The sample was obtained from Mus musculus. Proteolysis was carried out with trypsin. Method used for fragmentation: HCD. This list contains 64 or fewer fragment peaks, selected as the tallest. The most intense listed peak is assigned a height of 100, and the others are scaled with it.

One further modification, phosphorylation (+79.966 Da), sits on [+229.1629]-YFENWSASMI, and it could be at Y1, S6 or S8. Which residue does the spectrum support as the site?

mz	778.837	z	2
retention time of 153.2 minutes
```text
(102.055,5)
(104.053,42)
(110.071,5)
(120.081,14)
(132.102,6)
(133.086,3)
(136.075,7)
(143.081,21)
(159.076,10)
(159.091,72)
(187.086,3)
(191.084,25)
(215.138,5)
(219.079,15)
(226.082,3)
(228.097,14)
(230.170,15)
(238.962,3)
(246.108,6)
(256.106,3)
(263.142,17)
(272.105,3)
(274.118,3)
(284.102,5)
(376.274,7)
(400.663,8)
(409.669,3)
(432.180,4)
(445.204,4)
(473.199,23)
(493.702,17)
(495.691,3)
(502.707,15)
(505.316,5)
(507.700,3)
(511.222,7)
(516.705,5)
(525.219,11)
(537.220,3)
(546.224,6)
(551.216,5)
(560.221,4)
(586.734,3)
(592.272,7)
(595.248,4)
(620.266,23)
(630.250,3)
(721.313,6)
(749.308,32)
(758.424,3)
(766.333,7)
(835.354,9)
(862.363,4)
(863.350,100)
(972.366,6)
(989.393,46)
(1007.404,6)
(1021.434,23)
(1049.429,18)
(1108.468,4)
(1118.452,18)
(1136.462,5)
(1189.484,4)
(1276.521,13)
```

Assigned site Y1: [+229.1629]-Y[+79.9663]FENWSASMI. Checked against b2 at 620.266, b3 at 749.308 and b4 at 863.350: Y1 fits, no fit for S6. Judged by b2 at 620.266, b3 at 749.308 and b4 at 863.350, the fit is to Y1 and not to S8.

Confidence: near certain, 99%
Peak identities:
m/z 102.055: Imm-E
m/z 104.053: Imm-M
m/z 120.081: Imm-F
m/z 132.102: y1
m/z 136.075: Imm-Y
m/z 159.076: SA internal
m/z 159.091: Imm-W
m/z 191.084: SM-CO internal
m/z 219.079: SM internal
m/z 228.097: SAS-H2O internal
m/z 230.170: whole tag
m/z 246.108: SAS internal
m/z 256.106: WS-H2O internal
m/z 263.142: y2
m/z 274.118: WS internal
m/z 445.204: a1
m/z 473.199: b1
m/z 592.272: a2
m/z 620.266: b2
m/z 721.313: a3
m/z 749.308: b3
m/z 835.354: a4
m/z 863.350: b4
m/z 1021.434: a5
m/z 1049.429: b5
m/z 1108.468: a6
m/z 1118.452: b6-H2O
m/z 1136.462: b6
m/z 1189.484: b7-H2O
m/z 1276.521: b8-H2O